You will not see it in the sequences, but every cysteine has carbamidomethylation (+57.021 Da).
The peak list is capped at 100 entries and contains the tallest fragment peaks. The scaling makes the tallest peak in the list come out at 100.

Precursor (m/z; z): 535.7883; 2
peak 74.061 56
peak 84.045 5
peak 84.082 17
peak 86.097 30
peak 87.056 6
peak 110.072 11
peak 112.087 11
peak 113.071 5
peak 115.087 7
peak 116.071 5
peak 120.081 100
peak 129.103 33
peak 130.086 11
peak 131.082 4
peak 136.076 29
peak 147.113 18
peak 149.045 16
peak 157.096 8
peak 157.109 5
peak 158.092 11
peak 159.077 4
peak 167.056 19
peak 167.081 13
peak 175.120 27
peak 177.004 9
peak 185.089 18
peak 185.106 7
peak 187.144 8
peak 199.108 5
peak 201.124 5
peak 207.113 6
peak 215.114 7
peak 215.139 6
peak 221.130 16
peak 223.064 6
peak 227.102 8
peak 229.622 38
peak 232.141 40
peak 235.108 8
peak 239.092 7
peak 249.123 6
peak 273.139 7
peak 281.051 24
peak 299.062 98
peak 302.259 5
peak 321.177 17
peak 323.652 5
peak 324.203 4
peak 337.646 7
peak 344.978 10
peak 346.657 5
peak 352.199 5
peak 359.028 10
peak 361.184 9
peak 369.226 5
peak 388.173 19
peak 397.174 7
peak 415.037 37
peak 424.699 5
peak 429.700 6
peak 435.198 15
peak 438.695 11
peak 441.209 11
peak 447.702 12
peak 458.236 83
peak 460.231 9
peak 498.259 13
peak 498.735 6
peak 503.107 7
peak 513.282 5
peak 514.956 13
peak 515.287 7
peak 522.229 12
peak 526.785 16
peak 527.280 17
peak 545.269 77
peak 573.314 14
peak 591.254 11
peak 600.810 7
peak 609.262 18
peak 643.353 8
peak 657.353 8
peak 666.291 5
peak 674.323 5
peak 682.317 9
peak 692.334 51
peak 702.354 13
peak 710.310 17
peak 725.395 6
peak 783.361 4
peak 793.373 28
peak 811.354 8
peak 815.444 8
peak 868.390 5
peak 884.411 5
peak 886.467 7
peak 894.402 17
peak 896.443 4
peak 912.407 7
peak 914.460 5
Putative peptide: [Formyl]-RAIELNNGR
Assignment confidence: 70%
Alternative assignments: none of these, probability 30%
Peak labels:
84.045: immonium E-H2O
86.097: immonium L/I
87.056: immonium N
112.087: immonium R-NH3
157.109: a1
158.092: y1-NH3
175.120: y1
185.106: b1
215.114: y2-NH3
232.141: y2
352.199: b3-NH3
369.226: b3
460.231: y4
498.259: b4
526.785: p-H2O²⁺
527.280: p-NH3²⁺
573.314: y5
702.354: y6
725.395: b6
815.444: y7
886.467: y8
896.443: b8

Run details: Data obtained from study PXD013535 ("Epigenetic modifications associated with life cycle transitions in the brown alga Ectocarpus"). The sample is from Ectocarpus siliculosus. Conditions of this sample: strain: Ec32; material: histones from isolated nuclei; extract: acid-extracted histones, SDS-PAGE gel band, protease digest. Proteins were proteolysed with trypsin. Mass spectrometer Q Exactive HF-X, fragmentation HCD.